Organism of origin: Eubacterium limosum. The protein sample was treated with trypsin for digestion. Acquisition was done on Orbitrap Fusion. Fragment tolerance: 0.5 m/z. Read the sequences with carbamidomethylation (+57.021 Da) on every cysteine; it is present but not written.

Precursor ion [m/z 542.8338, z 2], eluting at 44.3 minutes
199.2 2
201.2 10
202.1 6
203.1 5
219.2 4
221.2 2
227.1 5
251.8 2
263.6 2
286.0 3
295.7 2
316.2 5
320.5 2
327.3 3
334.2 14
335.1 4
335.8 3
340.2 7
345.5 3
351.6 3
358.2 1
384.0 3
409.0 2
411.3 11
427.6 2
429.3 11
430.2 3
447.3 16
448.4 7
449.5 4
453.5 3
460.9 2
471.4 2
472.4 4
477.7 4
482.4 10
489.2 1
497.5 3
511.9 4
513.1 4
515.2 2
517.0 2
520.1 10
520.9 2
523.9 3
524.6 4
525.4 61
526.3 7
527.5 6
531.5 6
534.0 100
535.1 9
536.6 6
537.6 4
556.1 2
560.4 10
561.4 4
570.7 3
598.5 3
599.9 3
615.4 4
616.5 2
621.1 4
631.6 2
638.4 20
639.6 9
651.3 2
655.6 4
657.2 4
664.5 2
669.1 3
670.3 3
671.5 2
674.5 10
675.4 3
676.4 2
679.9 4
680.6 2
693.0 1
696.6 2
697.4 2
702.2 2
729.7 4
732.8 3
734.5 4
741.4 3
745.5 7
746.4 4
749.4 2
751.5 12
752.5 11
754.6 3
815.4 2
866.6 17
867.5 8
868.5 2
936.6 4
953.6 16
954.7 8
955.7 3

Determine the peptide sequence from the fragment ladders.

The precursor appears at m/z 542.8338 with charge 2+; its neutral mass is 1083.653 Da.

y fragments, read from the C-terminus, starting with one water and one proton (19.018):
y2 219.2: +200.2 = possibly A + E, or L/I + S, or T + V
y3 334.2: +115.0 = D
y4 447.3: +113.1 = L/I
y5 560.4: +113.1 = L/I
y6 674.5: +114.1 = N
y7 745.5: +71.0 = A
Mass difference, last y ion to MH+: 339.2 = unidentified residues

Reading from the N-terminal end, the b series starts at a proton (1.007):
b? 411.3: +410.3 = unidentified residues
b? 525.4: +114.1 = N
b? 638.4: +113.0 = L/I
b? 751.5: +113.1 = L/I
b? 866.6: +115.1 = D
b? 953.6: +87.0 = S
Subtract the last b ion from the whole peptide (MH+, less water): 113.0 = L/I

The steps fix {339.2}ANLLDSL, where a mass stands for residues that they leave open. Each L may be isoleucine.

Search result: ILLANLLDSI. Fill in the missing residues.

339.2: ILL, 339.252 by calculation
The peptide's calculated mass is 1083.654 Da.

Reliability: 99%
Annotated peaks: a2 at 199.2; y2-H2O at 201.2; y2 at 219.2; y3-H2O at 316.2; y3 at 334.2; b4 at 411.3; y4-H2O at 429.3; y4-H2O+i at 430.2; y4 at 447.3; b5 at 525.4; b5+i at 526.3; p-H2O^2 at 534.0; y5 at 560.4; y5+i at 561.4; b6 at 638.4; b6+i at 639.6; y6 at 674.5; y6+i at 675.4; y7 at 745.5; y7+i at 746.4; b7 at 751.5; b8 at 866.6; b8+i at 867.5; b9-NH3 at 936.6; b9 at 953.6